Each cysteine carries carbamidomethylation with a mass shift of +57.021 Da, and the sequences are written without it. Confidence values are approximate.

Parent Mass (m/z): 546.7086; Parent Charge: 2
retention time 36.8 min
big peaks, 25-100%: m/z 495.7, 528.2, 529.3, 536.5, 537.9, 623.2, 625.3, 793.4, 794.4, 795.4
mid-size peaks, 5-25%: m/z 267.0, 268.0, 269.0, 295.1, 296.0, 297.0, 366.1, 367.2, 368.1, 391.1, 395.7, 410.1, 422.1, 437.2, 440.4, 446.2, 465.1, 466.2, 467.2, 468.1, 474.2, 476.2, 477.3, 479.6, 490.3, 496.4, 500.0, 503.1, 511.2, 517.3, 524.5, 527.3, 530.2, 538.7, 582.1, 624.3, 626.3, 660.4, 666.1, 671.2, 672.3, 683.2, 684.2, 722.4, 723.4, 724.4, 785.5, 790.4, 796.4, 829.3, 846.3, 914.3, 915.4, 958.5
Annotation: 410.1 is b3+, 422.1 is y3+, 511.2 is b4+, 537.9 is prec-H2O++, 582.1 is y4+, 666.1 is y5-NH3+, 671.2 is b5+, 672.3 is b5+ M+1, 683.2 is y5+, 684.2 is y5+ M+1, 829.3 is y6-NH3+, 846.3 is y6+, 914.3 is b7+, 915.4 is b7+ M+1
Likeliest peptide: FVYTCNEC, confident, 99%
PTMs: only the fixed ones
Error: -2.4 ppm
Intensity explained: 26%

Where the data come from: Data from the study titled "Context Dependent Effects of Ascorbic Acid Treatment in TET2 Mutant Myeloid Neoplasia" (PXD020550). Sample origin: Homo sapiens. Protein digestion was performed with trypsin. Fragmentation by CID; spectra measured on LTQ Orbitrap Elite. Expect fragment mass errors of up to 0.5 m/z.